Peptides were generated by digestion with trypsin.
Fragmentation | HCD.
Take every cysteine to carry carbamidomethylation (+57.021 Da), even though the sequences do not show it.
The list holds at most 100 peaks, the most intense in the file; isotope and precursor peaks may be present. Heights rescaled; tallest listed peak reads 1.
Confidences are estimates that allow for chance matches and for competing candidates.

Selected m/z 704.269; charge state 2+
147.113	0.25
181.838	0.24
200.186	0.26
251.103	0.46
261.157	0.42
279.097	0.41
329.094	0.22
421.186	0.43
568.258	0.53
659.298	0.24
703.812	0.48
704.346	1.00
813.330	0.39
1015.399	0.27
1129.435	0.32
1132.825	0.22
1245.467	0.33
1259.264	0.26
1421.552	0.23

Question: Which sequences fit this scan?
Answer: YDNSDNMFCNK (almost certain)

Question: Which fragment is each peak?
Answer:
147.11  y_1
251.10  a_2
261.16  y_2
279.10  b_2
421.19  y_3
568.26  y_4
813.33  y_6
1015.40  y_8
1129.44  y_9